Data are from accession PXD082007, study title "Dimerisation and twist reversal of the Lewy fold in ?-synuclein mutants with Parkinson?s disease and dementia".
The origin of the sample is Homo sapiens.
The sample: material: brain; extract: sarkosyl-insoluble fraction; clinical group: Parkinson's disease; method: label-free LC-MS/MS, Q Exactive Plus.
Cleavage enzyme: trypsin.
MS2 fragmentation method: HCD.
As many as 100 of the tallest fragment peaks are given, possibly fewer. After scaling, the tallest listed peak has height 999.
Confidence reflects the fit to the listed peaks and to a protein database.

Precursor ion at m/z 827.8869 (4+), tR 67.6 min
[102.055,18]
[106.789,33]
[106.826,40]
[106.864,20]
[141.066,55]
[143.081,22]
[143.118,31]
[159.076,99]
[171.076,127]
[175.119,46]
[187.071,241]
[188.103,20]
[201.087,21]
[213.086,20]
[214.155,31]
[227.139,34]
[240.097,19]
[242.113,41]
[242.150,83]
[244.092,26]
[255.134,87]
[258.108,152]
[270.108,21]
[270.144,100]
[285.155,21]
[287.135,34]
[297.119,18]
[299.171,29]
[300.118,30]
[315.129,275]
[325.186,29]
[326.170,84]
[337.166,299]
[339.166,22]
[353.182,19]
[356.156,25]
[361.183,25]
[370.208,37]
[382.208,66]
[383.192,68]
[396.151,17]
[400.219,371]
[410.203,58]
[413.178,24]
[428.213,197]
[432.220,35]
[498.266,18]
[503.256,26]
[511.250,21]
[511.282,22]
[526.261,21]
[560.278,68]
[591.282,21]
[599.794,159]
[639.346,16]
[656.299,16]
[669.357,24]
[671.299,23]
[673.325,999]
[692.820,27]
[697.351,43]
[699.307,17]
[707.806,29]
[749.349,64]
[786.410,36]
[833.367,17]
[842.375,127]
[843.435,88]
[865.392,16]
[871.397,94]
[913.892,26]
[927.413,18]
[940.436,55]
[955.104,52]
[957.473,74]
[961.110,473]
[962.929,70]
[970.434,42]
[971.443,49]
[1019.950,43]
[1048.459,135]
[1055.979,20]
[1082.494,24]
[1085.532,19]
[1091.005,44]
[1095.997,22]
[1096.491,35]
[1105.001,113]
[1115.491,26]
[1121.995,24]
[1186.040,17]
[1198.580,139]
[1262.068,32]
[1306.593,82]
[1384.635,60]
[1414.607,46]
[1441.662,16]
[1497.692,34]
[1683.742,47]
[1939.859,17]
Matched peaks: y7 673.325; y31³⁺ 961.110; a5 400.219; y7²⁺ 337.166; b4 315.129; b2 187.071; b5 428.213; y13²⁺ 599.794; b3 258.108; y13 1198.580; int P(+15.99)G 171.076; int P(+15.99)GV 270.144; a2 159.076; y28³⁺ 871.397; y9 843.435; int AGI 242.150; y28²⁺ 1306.593; y10 957.473; int P(+15.99)GVP(+15.99) 383.192; y6 560.278; y16²⁺ 749.349; y15 1384.635; b5-H2O 410.203; y21²⁺ 971.443; y1 175.119; y22-H2O²⁺ 1019.950; b8 697.351; int P(+15.99)GA 242.113; int P(+15.99)GAK 370.208; y8 786.410; y4 432.220; int IP(+15.99) 227.139; y16 1497.692; y2-NH3 287.135; b28²⁺ 1262.068; int P(+15.99)GE 300.118; y15²⁺ 692.820; y5 503.256; int P(+15.99)GAN 356.156; y3 361.183; int P(+15.99)GANG 413.178; y24²⁺ 1121.995; a8 669.357; int AA 143.081; int EA 201.087; int P(+15.99)GVP(+15.99)GA 511.250; int P(+15.99)GANGL 526.261; y13-NH3²⁺ 591.282; int NGL 285.155; b23²⁺ 1055.979; y12 1085.532; b3-H2O 240.097; b4-H2O 297.119; imm(E) 102.055; y25²⁺ 1186.040; y7-NH3 656.299
Ranked matches:
1. GEAGIP(+15.99)GVP(+15.99)GAKGEDGKDGSP(+15.99)GEP(+15.99)GANGLP(+15.99)GAAGER (confidence 70%)
2. something unlisted (confidence 30%)